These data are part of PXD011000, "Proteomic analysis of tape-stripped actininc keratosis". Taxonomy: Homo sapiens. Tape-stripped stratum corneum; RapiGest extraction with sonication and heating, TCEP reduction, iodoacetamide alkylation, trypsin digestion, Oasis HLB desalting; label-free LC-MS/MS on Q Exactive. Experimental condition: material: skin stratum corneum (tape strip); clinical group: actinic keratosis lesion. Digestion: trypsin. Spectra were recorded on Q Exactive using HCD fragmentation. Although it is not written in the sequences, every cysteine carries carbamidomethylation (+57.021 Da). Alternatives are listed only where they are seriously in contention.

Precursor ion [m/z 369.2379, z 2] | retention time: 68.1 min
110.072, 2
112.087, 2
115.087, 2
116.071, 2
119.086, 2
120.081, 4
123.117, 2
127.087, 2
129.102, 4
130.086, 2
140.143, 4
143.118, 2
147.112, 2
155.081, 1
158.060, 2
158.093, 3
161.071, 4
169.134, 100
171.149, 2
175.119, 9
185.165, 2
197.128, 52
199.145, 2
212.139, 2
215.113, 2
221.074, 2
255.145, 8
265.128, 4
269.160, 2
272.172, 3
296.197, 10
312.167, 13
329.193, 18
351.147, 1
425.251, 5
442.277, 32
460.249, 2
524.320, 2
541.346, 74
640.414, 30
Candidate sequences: {"PVVLGPR": "almost certain, 99%"}
Mods: none
Formula: C34H60N10O8
Theoretical neutral mass: 736.4596 Da
Intensity explained: 88%
Source protein: Kallikrein-10 (KLK10, O43240)
Protein positions: 146-152
Organism: Homo sapiens
Labelled peaks: R-NH3 immonium (112.087), int(GP-CO) (127.087), int(GP) (155.081), y1-NH3 (158.093), a2 (169.134), int(VV-CO) (171.149), y1 (175.119), b2 (197.128), int(VV) (199.145), y2-NH3 (255.145), y2 (272.172), b3 (296.197), y3-NH3 (312.167), y3 (329.193), y4-NH3 (425.251), y4 (442.277), y5-NH3 (524.320), y5 (541.346), y6 (640.414)